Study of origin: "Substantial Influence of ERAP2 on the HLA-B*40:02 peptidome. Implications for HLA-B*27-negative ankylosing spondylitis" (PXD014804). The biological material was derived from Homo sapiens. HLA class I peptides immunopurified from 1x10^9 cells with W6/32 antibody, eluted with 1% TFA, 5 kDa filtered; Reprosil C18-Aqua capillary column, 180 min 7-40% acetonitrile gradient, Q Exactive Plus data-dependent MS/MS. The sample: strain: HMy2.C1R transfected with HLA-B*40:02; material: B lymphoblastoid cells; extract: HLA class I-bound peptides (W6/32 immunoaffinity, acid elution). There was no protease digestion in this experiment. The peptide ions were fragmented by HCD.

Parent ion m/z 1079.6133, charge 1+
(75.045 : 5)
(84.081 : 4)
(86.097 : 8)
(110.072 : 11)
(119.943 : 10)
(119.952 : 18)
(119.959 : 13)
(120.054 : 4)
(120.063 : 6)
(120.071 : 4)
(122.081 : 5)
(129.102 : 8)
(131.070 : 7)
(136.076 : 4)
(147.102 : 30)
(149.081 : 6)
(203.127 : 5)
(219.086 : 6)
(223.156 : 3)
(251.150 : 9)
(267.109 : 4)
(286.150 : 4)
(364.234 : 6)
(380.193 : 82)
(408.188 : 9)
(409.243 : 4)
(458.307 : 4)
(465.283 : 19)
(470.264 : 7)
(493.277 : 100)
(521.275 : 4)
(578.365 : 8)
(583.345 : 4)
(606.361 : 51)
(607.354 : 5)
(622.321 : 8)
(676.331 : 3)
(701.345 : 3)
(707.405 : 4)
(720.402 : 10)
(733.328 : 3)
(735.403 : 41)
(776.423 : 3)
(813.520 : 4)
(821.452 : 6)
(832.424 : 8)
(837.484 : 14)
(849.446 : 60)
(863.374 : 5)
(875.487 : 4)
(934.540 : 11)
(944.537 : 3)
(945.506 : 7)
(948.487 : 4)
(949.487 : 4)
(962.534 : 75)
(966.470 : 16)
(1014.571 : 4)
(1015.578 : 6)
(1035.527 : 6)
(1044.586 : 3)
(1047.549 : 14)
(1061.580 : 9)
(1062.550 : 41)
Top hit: IEHIIENIV, 99%
Calculated mass: 1078.6023 Da
Mass error: +3.5 ppm
Matched intensity: 62%
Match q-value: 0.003
Protein: Ribosomal L1 domain-containing protein 1 (RSL1D1, O76021)
Residues: 223-231
Protein's organism: Homo sapiens
Measured neutral mass: 1078.606 Da
Residues whose order the peaks leave open: I1-E2
Ion assignments:
(75.045 : 5) <unassigned>
(84.081 : 4) <unassigned>
(86.097 : 8) <immonium L/I>
(110.072 : 11) <immonium H>
(119.943 : 10) <unassigned>
(119.952 : 18) <unassigned>
(119.959 : 13) <unassigned>
(120.054 : 4) <unassigned>
(120.063 : 6) <unassigned>
(120.071 : 4) <unassigned>
(122.081 : 5) <unassigned>
(129.102 : 8) <unassigned>
(131.070 : 7) <unassigned>
(136.076 : 4) <unassigned>
(147.102 : 30) <unassigned>
(149.081 : 6) <unassigned>
(203.127 : 5) <unassigned>
(219.086 : 6) <unassigned>
(223.156 : 3) <internal HI-CO>
(251.150 : 9) <internal HI>
(267.109 : 4) <internal EH>
(286.150 : 4) <unassigned>
(364.234 : 6) <internal HII>
(380.193 : 82) <b3>
(408.188 : 9) <unassigned>
(409.243 : 4) <unassigned>
(458.307 : 4) <unassigned>
(465.283 : 19) <a4>
(470.264 : 7) <internal IIEN>
(493.277 : 100) <b4>
(521.275 : 4) <unassigned>
(578.365 : 8) <a5>
(583.345 : 4) <unassigned>
(606.361 : 51) <b5>
(607.354 : 5) <unassigned>
(622.321 : 8) <unassigned>
(676.331 : 3) <unassigned>
(701.345 : 3) <unassigned>
(707.405 : 4) <a6>
(720.402 : 10) <unassigned>
(733.328 : 3) <unassigned>
(735.403 : 41) <b6>
(776.423 : 3) <unassigned>
(813.520 : 4) <unassigned>
(821.452 : 6) <a7>
(832.424 : 8) <b7-NH3>
(837.484 : 14) <y7>
(849.446 : 60) <b7>
(863.374 : 5) <unassigned>
(875.487 : 4) <unassigned>
(934.540 : 11) <a8>
(944.537 : 3) <unassigned>
(945.506 : 7) <b8-NH3>
(948.487 : 4) <unassigned>
(949.487 : 4) <unassigned>
(962.534 : 75) <b8>
(966.470 : 16) <unassigned>
(1014.571 : 4) <unassigned>
(1015.578 : 6) <unassigned>
(1035.527 : 6) <unassigned>
(1044.586 : 3) <unassigned>
(1047.549 : 14) <unassigned>
(1061.580 : 9) <unassigned>
(1062.550 : 41) <unassigned>